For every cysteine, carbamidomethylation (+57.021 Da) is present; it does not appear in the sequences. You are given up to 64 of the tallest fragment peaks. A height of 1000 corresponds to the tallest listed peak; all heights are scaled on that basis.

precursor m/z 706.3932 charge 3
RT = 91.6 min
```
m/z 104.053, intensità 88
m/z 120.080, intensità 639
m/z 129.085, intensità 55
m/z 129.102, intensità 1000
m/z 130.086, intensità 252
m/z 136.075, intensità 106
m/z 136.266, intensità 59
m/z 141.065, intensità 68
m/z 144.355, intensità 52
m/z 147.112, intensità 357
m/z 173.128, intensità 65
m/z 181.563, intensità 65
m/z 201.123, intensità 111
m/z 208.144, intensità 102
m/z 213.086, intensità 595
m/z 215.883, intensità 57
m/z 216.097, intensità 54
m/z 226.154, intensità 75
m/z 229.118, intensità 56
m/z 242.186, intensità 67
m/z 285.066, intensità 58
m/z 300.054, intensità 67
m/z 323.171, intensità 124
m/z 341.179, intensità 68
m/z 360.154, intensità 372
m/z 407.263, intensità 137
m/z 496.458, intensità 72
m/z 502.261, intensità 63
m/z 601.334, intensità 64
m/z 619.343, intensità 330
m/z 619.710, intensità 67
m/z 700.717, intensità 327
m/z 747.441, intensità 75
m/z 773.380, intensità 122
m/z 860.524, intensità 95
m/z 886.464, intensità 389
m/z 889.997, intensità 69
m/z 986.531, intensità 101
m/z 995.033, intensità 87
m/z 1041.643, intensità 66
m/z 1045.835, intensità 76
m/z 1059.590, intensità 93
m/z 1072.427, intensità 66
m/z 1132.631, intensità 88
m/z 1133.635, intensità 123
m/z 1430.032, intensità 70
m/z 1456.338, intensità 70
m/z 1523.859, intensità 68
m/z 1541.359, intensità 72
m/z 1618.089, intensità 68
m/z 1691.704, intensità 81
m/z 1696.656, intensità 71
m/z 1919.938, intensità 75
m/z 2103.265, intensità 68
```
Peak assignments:
129.102 → y1-18
120.080 → imm. F
213.086 → internal PD
886.464 → b8
360.154 → internal PDF
147.112 → y1
619.343 → y5
700.717 → precursor-17^3
130.086 → y1-17
407.263 → y3
323.171 → b3-18
1133.635 → y11 13C
773.380 → b7
201.123 → internal SL
208.144 → b2-18
860.524 → y7
1132.631 → y11
995.033 → y19^2
226.154 → b2
747.441 → y6
341.179 → b3
242.186 → y2-18
173.128 → internal SL-28
601.334 → y5-18
229.118 → internal DI
216.097 → internal GAS
Hits:
#1 KPDIDGFLVGGASLKPDFIK - 0.99
PTMs: none; Calculated mass: 2116.1568 Da; Precursor error: +0.4 ppm; Matched intensity: 74%; Backbone bonds with an ion: 11 of 19; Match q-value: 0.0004

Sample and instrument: Species of origin: Brugia malayi. Sample details: material: whole worms; time: adult female; treatment: PNGase F deglycosylation in 18O water; extract: total tryptic peptides (no enrichment). The peptides come from proteins digested with trypsin. Instrument and fragmentation method: Q Exactive, HCD.